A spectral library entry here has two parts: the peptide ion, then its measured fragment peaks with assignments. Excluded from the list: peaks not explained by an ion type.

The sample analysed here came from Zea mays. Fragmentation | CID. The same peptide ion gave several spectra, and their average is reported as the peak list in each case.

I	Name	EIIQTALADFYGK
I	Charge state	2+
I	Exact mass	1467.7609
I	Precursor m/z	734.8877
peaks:
• 215.135 (17) <a2+>
• 243.129 (16) <b2+>
• 356.212 (18) <b3+>
• 367.192 (9) <y3+>
• 398.200 (10) <y7-H2O++>
• 514.257 (19) <y4+>
• 548.265 (12) <y10-H2O++>
• 557.276 (11) <y10++>
• 567.306 (21) <b5-H2O+>
• 585.316 (21) <b5+>
• 605.307 (9) <y11-NH3++>
• 629.283 (20) <y5+>
• 700.321 (45) <y6+>
• 725.873 (8) <precursor-H2O++>
• 813.403 (56) <y7+>
• 822.458 (22) <b8-H2O+>
• 884.440 (62) <y8+>
• 985.485 (100) <y9+>
• 1095.537 (8) <y10-H2O+>
• 1096.516 (21) <y10-NH3+>
• 1113.541 (52) <y10+>
• 1226.623 (15) <y11+>
Match probability: 99%